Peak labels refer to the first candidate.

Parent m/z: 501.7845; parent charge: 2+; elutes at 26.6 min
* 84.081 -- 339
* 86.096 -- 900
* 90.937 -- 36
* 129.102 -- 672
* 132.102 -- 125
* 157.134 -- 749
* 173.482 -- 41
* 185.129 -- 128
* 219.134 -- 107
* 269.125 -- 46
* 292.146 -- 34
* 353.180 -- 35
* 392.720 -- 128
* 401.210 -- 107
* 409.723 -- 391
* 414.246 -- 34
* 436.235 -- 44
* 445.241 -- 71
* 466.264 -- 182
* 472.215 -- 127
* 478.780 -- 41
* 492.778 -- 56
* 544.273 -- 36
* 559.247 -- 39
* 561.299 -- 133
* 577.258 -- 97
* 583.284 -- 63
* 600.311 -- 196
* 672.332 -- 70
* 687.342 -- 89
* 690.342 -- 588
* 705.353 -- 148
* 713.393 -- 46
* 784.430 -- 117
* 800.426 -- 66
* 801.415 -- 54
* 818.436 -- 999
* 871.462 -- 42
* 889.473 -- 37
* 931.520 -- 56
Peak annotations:
- 132.102: y1+
- 219.134: y2+
- 561.299: y5+
- 690.342: y6+
- 818.436: y7+
- 409.723: y7++
- 931.520: y8+
- 466.264: y8++
- 185.129: b2+
- 784.430: b7+
- 392.720: b7++
- 871.462: b8+
- 436.235: b8++
- 544.273: y5-NH3+
- 672.332: y6-H2O+
- 800.426: y7-H2O+
- 801.415: y7-NH3+
- 401.210: y7-NH3++
- 157.134: a2+
- 492.778: p-H2O++
- 414.246: int(KER)
- 472.215: int(ERAD)
- 84.081: imm(K-NH3)
- 86.096: imm(L/I)
Match: ALKERADSL [firm, 98%]
Chemical formula: C42H75N13O15
Theoretical neutral mass: 1001.5506 Da
Precursor error: +3.9 ppm
Backbone bonds with an ion: 6 of 8
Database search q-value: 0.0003
Organism: Homo sapiens
Observed mass: 1001.554 Da

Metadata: Source organism: Homo sapiens. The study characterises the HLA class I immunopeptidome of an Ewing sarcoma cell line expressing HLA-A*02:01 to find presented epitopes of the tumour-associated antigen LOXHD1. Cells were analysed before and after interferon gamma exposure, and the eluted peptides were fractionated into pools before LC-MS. Recorded for this sample: run type: fraction series; strain: SK-N-MC expressing HLA-A*02:01; material: cells; health: Ewing sarcoma; treatment: interferon gamma; dose: 100 IU/mL; time: 24 h; extract: HLA class I peptides (bb7.2 immunoprecipitation); fraction: 2. A protease was not used on the sample before the peptides were measured. The spectra come from Orbitrap Fusion, and fragmentation was by HCD.